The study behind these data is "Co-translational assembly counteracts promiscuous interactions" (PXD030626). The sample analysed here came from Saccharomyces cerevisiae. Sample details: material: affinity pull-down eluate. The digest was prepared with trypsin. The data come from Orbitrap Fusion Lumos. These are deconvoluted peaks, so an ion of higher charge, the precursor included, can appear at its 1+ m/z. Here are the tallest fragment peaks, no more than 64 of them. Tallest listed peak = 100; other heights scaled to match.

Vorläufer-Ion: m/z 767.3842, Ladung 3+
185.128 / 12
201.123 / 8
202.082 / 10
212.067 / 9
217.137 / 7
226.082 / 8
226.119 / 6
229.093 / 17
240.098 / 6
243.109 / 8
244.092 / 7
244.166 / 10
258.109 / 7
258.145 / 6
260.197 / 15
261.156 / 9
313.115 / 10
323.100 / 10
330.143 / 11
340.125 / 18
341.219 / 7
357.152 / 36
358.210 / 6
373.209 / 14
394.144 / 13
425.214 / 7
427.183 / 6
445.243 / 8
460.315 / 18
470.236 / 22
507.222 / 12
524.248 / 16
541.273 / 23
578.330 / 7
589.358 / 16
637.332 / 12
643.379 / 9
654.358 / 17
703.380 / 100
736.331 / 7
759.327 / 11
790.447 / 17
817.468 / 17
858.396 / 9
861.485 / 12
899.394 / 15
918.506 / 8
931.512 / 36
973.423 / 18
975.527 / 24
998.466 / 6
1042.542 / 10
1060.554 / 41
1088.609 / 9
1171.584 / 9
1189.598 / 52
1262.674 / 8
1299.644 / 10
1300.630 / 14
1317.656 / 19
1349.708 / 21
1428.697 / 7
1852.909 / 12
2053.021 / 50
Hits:
1. NNQIAISNQQEENLDESILK, very high
Molecular formula: C95H158N28O38 | Calculated mass: 2299.1292 Da | Intensity explained: 52% | Organism: Saccharomyces cerevisiae
Peak annotations: y10 1189.598 | y9 1060.554 | y8 931.512 | b3 357.152 | b5 541.273 | b4 470.236 | y11 1317.656 | b3-NH3 340.125 | y4 460.315 | y7 817.468 | b2 229.093 | b6 654.358 | b5-NH3 524.248 | y5 589.358 | y2 260.197 | y11-NH3 1300.630 | int IA 185.128 | b6-NH3 637.332 | int SNQ 330.143 | int SN 202.082 | y9-H2O 1042.542 | y11-H2O 1299.644 | y10-H2O 1171.584 | b2-NH3 212.067 | int IS 201.123 | int NQ 243.109 | int EN-H2O 226.082 | y12-NH3 1428.697 | int QE 258.109 | int EN 244.092 | int QE-H2O 240.098